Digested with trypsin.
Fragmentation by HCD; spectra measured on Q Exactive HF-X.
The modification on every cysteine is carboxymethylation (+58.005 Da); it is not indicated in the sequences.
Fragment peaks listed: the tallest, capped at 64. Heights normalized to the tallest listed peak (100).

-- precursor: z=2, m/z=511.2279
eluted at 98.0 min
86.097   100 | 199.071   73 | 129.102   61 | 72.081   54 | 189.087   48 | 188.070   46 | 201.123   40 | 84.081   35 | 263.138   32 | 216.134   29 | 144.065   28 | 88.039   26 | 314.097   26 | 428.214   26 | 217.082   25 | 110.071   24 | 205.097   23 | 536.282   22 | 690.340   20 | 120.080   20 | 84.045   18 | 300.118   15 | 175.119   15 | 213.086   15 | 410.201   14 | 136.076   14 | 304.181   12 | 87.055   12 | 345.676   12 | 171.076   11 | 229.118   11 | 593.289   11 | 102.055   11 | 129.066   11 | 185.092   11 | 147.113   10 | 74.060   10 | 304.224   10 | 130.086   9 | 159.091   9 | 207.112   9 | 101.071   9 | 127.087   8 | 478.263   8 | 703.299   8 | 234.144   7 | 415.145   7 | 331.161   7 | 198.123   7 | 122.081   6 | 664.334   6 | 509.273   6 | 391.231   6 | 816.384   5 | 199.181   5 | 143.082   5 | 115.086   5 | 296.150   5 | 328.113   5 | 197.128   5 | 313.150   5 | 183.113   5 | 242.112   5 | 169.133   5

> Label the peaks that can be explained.
147.113 y1, 234.144 y2, 690.340 y6, 345.676 y6++, 217.082 b2, 129.102 y1-H2O, 130.086 y1-NH3, 216.134 y2-H2O, 199.071 b2-H2O, 314.097 b3-H2O, 189.087 a2, 84.045 imm(E-H2O), 84.081 imm(K-NH3), 88.039 imm(D), 101.071 imm(Q), 102.055 imm(E)

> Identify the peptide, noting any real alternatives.
SEDQEQASK (strong, 95%)

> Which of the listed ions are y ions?
y1, y2 and y6.

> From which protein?
Ankyrin-1 (Ank1, Q02357, Mus musculus), residues 870 to 878.

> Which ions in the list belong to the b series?
b2.

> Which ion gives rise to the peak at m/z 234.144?
The peak at m/z 234.144 is y2: the last 2 residues (SK), charge 1+.